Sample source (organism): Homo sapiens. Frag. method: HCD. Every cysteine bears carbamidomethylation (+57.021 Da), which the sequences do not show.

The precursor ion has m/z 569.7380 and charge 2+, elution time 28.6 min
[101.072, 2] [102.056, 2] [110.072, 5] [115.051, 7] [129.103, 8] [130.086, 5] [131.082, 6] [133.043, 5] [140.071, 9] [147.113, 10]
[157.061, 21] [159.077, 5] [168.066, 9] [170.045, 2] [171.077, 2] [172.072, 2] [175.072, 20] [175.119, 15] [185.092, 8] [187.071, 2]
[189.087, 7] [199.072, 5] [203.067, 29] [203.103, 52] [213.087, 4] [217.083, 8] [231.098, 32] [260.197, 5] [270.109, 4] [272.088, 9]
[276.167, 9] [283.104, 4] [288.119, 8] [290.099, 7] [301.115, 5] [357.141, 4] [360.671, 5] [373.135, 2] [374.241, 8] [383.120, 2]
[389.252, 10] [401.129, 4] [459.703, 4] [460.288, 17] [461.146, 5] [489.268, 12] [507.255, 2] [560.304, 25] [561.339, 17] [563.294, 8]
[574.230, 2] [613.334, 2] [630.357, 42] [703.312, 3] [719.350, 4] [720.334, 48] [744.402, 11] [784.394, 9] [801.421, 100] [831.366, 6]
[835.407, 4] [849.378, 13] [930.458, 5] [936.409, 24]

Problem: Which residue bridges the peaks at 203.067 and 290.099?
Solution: The separation is 87.032, consistent with serine (S) at residue mass 87.032.

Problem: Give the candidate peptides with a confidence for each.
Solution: SDSECADNLK, 99%

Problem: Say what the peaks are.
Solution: E immonium (102.056), y1-H2O (129.103), y1-NH3 (130.086), C(cam) immonium (133.043), y1 (147.113), a2 (175.072), b2 (203.067), y2 (260.197), b3-H2O (272.088), b3 (290.099), ADN internal (301.115), y6++ (360.671), y3 (374.241), b4-H2O (401.129), y8-H2O++ (459.703), CADN internal (461.146), y4 (489.268), y5 (560.304), y6-NH3 (703.312), y6 (720.334), y7-H2O (831.366), y7 (849.378), y8 (936.409)

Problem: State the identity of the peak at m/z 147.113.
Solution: m/z: 147.113 | Ion: y1 | Description: the last residue (K), charge 1+

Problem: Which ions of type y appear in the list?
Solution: y1, y2, y3, y4, y5, y6, y7 and y8.